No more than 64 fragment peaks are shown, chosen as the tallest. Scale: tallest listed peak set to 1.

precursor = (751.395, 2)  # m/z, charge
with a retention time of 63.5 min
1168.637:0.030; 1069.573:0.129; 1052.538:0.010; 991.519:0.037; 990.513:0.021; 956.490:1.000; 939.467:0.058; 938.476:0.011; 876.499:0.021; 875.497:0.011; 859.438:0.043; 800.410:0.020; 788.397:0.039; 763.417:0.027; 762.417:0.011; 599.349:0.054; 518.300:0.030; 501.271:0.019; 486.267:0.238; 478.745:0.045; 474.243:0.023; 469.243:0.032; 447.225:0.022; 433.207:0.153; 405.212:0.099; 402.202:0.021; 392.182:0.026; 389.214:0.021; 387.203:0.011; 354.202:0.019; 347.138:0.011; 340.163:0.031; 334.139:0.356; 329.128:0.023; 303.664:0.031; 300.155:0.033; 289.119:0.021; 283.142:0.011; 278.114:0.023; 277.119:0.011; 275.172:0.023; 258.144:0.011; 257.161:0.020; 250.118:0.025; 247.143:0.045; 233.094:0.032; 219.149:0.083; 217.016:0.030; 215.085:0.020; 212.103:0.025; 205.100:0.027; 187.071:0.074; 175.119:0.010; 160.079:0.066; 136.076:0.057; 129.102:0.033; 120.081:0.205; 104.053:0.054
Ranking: {"GEFVIPANSLANNR": "99%"}
PTMs: none; Bonds covered: 8 of 13; Precursor neutral mass: 1500.775 Da; Order taken from the database: G1-E2, N8-L10, A11-N13
Fragment assignments:
120.081 imm F
175.119 y(1)
187.071 b(2)
219.149 int. FV-CO
247.143 int. FV
277.119 int. EF
283.142 int. PAN
334.139 b(3)
405.212 a(4)
433.207 b(4)
474.243 y(4)
478.745 y(9)++
788.397 y(7)
859.438 y(8)
938.476 y(9)-H2O
939.467 y(9)-NH3
956.490 y(9)
1052.538 y(10)-NH3
1069.573 y(10)
1168.637 y(11)

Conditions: The sample under study is from Streptococcus mutans serotype C. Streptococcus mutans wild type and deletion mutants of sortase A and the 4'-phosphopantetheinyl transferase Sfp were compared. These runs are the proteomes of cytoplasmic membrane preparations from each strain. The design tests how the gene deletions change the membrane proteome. Sample details: material: cytoplasmic membrane; medium: Terleckyj defined medium; genotype: wild type. Protease used: trypsin. Spectra were acquired on Q Exactive HF.